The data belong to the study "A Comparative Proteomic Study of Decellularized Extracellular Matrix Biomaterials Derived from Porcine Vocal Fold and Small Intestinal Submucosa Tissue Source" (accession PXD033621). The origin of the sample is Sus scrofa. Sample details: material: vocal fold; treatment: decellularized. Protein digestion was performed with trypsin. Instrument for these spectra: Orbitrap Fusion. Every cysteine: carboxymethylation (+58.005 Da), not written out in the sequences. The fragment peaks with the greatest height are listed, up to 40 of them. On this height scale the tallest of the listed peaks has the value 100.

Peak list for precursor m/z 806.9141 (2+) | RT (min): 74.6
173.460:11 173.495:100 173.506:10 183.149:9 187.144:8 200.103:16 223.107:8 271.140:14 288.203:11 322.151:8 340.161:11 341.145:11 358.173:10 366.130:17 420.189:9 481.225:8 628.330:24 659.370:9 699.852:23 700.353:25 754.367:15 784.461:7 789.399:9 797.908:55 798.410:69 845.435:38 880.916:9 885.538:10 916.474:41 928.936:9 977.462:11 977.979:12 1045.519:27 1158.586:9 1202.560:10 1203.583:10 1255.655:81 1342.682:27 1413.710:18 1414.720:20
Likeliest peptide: QAASPLEAGELEELR
How sure: very strong, 99%
Molecular formula: C68H113N19O26 | Calculated mass: 1611.8104 Da | Precursor mass error: +2.0 ppm | Matched intensity: 59% | Bond coverage: 9 of 14 | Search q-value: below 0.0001 | Measured neutral mass: 1611.814 Da
Ions assigned:
- y11, 1255.655
- precursor-H2O++ 13C, 798.410
- precursor-H2O++, 797.908
- y8, 916.474
- y7, 845.435
- y9, 1045.519
- y12, 1342.682
- y11++, 628.330
- y13 13C, 1414.720
- y13, 1413.710
- b2, 200.103
- b3, 271.140
- b4-H2O, 340.161
- b4-NH3, 341.145
- y2, 288.203
- b4, 358.173
- y5, 659.370
- y10, 1158.586